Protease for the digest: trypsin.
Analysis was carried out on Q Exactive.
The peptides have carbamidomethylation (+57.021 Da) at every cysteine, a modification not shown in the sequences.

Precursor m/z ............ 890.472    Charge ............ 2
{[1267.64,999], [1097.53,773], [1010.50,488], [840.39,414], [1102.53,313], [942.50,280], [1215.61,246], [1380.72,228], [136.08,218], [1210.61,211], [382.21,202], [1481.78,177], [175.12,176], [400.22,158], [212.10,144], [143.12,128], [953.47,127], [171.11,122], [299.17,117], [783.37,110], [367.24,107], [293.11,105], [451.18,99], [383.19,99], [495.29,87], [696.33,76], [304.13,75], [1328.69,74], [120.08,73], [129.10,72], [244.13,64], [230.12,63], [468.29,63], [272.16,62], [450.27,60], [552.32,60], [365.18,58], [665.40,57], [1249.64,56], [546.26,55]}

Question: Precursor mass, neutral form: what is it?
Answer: 1778.929 Da, the result of (m/z minus 1.00728) times 2.

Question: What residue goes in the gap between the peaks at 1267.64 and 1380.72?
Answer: Gap of 113.08 observed, consistent with residue mass 113.08 for leucine or isoleucine (L/I).

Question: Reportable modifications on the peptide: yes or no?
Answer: No reportable modification.

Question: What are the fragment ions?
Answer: 175.12 [y_1 +R], 696.33 [y_6], 783.37 [y_7 +S], 840.39 [y_8 +G], 953.47 [y_9 +L], 1010.50 [y_10 +G], 1097.53 [y_11 +S], 1210.61 [y_12 +L], 1267.64 [y_13 +G], 1380.72 [y_14 +L], 1481.78 [y_15 +T], 171.11 [b_2 +GL], 299.17 [b_3 +Q], 400.22 [b_4 +T], 382.21 [b_4-H2O], 495.29 [b_5-H2O], 552.32 [b_6-H2O], 665.40 [b_7-H2O], 143.12 [a_2], 212.10 [internal QT-H2O], 230.12 [internal QT], 272.16 [internal TLG], 120.08 [F immonium]

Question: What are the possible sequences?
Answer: GLQTLGLSGLGSSTGFER
Conf.: 99%
Not ruled out: none

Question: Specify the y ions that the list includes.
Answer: y1, y6, y7, y8, y9, y10, y11, y12, y13, y14 and y15.